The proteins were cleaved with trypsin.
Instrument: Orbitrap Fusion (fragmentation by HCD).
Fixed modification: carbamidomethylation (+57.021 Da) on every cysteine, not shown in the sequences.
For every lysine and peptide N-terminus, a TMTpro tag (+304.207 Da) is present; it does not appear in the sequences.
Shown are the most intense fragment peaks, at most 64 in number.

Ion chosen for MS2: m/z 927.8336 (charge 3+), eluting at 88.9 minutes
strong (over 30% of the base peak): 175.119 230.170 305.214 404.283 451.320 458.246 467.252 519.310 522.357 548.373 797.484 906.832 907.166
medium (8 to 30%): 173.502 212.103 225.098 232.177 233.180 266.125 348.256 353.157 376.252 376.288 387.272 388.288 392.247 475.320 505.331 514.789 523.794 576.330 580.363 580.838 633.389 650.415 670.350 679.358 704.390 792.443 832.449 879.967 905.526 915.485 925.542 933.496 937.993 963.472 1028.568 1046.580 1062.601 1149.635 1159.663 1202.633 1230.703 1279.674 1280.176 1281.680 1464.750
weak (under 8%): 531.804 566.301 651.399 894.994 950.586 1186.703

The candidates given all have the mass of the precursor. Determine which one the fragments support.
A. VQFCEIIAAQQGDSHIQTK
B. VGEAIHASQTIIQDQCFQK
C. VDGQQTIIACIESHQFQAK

Option C. Tally of matched b and y ions: 2 for A, 2 for B and 17 for C.

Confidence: secure
Assignments:
225.098: int(SH)
266.125: int(HQ)
305.214: cleaved tag
353.157: int(SHQ)
376.288: a1+
404.283: b1+
451.320: y1+
458.246: int(IIAC)
505.331: y2-NH3+
519.310: b2+
522.357: y2+
531.804: y6++
576.330: b3+
633.389: y3-NH3+
650.415: y3+
704.390: b4+
797.484: y4+
832.449: b5+
915.485: b6-H2O+
925.542: y5+
933.496: b6+
1028.568: b7-H2O+
1046.580: b7+
1062.601: y6+
1149.635: y7+
1159.663: b8+
1230.703: b9+
Probable second peptide in the scan: ASESLILSVAEK [z=2] - y2+ 580.363, y3+ 651.399, b4+ 679.358, b5+ 792.443, b6+ 905.526, y6+ 950.586